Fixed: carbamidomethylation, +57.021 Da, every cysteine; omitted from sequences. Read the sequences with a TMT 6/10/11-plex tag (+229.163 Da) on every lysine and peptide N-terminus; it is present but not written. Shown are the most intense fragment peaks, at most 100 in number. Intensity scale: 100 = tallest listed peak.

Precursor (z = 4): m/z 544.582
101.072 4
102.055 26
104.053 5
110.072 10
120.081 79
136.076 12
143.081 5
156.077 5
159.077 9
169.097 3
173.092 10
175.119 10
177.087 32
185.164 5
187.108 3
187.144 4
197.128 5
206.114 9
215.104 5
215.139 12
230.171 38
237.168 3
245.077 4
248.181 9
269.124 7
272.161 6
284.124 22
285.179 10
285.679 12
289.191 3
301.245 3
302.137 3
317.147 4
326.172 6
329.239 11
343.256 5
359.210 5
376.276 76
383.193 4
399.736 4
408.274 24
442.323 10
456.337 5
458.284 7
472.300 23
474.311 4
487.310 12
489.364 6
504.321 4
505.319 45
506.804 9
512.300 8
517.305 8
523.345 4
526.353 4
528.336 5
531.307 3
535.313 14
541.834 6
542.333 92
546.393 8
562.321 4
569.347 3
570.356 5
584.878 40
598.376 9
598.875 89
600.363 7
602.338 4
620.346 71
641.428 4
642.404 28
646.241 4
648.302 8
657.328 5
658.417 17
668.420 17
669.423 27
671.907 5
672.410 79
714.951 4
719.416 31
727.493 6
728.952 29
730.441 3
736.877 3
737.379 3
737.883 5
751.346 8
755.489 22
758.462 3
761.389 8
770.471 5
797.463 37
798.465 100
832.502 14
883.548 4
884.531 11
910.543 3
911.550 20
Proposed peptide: DLKPGNIFLVDEK, almost certain
Modified residues: only the fixed ones
Molecular formula: C92[13C]12H170N19[15N]3O27
Backbone bonds with an ion: 9 of 12
From protein: Interferon-induced, double-stranded RNA-activated protein kinase (Eif2ak2, Q63184)
Protein positions: 373-385
Protein's organism: Rattus norvegicus
Precursor neutral mass: 2174.299 Da
Residues the ladder does not order: D1-L2, P4-N6
Fragment matches: immonium E (102.055), immonium F (120.081), int VD-CO (187.108), int VD (215.104), whole tag (230.171), int DE (245.077), int PGN (269.124), y1 (376.276), b3++ (408.274), b2 (458.284), y2-H2O (487.310), y2 (505.319), b6++ (542.333), b7++ (598.875), y3-H2O (602.338), y3 (620.346), b8++ (672.410), y4 (719.416), b9++ (728.952), y5 (832.502)

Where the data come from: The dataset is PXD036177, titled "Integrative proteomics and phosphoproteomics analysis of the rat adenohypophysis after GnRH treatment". Origin (species): Rattus norvegicus. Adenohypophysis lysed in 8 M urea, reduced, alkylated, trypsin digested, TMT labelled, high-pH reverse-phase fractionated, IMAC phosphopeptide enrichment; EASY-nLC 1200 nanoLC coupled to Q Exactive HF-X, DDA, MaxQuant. Protein digestion was performed with trypsin. Frag. method: HCD.